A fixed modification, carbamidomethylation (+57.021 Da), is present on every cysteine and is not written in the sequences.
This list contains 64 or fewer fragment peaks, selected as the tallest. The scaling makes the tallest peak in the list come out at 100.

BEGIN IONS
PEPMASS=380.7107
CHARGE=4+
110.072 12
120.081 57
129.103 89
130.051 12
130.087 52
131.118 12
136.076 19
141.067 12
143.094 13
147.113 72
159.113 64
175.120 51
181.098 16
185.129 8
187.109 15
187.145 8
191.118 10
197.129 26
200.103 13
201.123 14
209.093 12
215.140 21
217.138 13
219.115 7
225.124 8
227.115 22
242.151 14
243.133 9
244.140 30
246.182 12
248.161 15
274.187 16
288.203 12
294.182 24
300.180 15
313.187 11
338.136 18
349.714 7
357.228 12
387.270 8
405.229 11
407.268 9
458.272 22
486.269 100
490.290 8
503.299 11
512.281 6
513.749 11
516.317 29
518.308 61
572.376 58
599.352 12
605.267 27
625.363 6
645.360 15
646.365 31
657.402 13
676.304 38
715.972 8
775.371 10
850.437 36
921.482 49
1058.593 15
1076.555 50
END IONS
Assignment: SRIEIAFDRGEVK (99%)
Modifications: none; Precursor error: -1.1 ppm; Bond coverage: 7 of 12; Organism: Enterobacter cloacae; Neutral mass: 1518.814 Da
Peak labels: 486.269 -> b4; 129.103 -> y1-H2O; 147.113 -> y1; 120.081 -> imm(F); 130.087 -> y1-NH3; 921.482 -> y8; 850.437 -> y7; 244.140 -> b2; 227.115 -> b2-NH3; 458.272 -> a4; 300.180 -> b5(2+); 246.182 -> y2; 357.228 -> b3; 599.352 -> b5

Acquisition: The sample originates from Enterobacter cloacae. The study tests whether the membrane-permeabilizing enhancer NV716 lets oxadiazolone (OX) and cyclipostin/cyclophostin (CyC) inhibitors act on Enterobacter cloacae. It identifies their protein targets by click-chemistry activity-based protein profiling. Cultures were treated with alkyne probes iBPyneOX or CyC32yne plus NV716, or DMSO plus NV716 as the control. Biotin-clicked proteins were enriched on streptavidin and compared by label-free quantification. Experimental condition: strain: ATCC 23355; material: cell lysate; extract: streptavidin enrichment of click-labelled proteins. Digestion of the proteins employed trypsin. Source instrument: Q Exactive Plus. The software merged each recognised isotope cluster into one peak at charge 1.